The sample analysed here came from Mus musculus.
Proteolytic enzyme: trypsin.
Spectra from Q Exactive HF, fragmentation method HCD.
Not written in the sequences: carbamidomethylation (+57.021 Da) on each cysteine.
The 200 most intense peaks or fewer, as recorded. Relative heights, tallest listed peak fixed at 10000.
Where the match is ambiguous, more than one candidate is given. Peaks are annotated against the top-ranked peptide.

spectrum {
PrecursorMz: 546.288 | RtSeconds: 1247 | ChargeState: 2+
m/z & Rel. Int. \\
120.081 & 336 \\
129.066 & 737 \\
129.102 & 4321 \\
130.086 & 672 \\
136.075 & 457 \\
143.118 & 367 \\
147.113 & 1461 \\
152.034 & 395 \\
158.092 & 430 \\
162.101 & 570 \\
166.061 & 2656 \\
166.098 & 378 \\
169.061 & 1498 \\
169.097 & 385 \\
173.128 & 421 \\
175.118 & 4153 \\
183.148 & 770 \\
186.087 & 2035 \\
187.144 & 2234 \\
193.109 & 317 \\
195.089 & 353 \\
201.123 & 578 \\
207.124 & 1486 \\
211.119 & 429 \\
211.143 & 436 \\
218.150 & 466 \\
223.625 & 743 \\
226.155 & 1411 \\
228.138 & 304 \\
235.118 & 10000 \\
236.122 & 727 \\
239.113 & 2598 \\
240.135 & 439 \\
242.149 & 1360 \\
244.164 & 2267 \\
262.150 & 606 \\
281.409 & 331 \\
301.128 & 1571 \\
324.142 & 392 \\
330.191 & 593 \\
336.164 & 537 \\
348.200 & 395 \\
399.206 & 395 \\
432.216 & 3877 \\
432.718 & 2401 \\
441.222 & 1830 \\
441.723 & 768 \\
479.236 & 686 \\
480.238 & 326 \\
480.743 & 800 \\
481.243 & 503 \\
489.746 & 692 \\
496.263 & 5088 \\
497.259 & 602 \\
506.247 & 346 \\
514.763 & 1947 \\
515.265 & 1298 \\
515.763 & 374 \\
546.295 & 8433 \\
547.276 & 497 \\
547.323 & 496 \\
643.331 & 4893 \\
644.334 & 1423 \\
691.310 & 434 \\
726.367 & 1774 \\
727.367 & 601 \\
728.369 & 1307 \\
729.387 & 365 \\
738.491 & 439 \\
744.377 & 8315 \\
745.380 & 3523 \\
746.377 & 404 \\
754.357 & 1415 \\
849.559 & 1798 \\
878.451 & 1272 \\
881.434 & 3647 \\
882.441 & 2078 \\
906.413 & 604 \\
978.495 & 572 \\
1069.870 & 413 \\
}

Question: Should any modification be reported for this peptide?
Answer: No, nothing to report.

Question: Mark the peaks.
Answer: y1 +R = 175.118, y2 +S = 262.150, y3 +H = 399.206, y4 +P = 496.263, y5 +F = 643.331, y6 +T = 744.377, y7 +H = 881.434, y7++ = 441.222, y8 +P = 978.495, y8++ = 489.746, b2 +IP = 211.143, b3 +H = 348.200, y1-NH3 = 158.092, y4-NH3 = 479.236, y6-H2O = 726.367, y7-H2O++ = 432.216, y8-H2O++ = 480.743, b3-H2O = 330.191, a2 = 183.148, int. PH-CO = 207.124, int. HT-CO = 211.119, int. PH = 235.118, int. HT = 239.113, int. PHT = 336.164, Imm-F = 120.081, int. PH M+1 = 236.122, y7-H2O++ M+1 = 432.718, y7++ M+1 = 441.723, y4-NH3 M+1 = 480.238, y8-H2O++ M+1 = 481.243, y5 M+1 = 644.334, y6-H2O M+1 = 727.367, y6 M+1 = 745.380, y6 M+2 = 746.377, y7 M+1 = 882.441

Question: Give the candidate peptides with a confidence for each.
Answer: IPHTFPHSR (high)

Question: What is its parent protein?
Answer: Pericentriolar material 1 protein (Pcm1, Q9R0L6), residues 79 to 87.